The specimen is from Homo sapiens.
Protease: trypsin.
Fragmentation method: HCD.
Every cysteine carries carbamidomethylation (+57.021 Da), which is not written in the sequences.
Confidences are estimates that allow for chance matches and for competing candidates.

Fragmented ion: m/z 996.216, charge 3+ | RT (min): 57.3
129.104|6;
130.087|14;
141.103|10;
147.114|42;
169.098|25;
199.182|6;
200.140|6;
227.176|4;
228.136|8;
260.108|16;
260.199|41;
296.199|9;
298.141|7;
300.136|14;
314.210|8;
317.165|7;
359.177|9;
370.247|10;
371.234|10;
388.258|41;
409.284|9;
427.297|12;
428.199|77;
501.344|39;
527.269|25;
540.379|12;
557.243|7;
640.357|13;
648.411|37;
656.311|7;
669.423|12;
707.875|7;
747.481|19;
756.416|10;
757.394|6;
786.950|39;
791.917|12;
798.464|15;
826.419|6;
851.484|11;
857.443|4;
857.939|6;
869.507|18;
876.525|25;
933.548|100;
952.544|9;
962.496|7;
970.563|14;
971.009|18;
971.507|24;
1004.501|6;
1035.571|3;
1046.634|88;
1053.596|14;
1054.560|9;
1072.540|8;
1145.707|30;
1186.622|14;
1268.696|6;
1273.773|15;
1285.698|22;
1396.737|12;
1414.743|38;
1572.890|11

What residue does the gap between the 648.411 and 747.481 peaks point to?
The match is valine (V): gap 99.070, residue mass 99.068.

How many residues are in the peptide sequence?
27 residues long.

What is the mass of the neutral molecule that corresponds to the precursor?
Taking the proton mass 1.00728 off the m/z and then multiplying by 3 gives 2985.626 Da.

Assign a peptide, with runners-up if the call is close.
1. LLSLLEEATTDVEPAMQVIGEVFLQIK (very strong, 99%)

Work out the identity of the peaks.
y(1)-H2O 129.10, y(1)-NH3 130.09, int PA-CO 141.10, y(1) 147.11, int PA 169.10, a(2) 199.18, int QV-CO 200.14, b(2) 227.18, int QV 228.14, int MQ 260.11, y(2) 260.20, b(3)-H2O 296.20, int EPA 298.14, b(3) 314.21, int MQV 359.18, y(3)-H2O 370.25, y(3)-NH3 371.23, y(3) 388.26, b(4)-H2O 409.28, b(4) 427.30, int PAMQ 428.20, y(4) 501.34, int PAMQV 527.27, b(5) 540.38, int PAMQVI 640.36, y(5) 648.41, b(6) 669.42, y(6) 747.48, y(14)(2+) 786.95, b(7) 798.46, b(8)-H2O 851.48, b(8) 869.51, y(7) 876.53, y(8) 933.55, b(9)-H2O 952.54, b(9) 970.56, y(9) 1046.63, b(10)-H2O 1053.60, y(10) 1145.71, b(11) 1186.62, y(11) 1273.77, b(12) 1285.70, b(13)-H2O 1396.74, b(13) 1414.74, y(14) 1572.89

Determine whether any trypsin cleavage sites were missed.
There are none.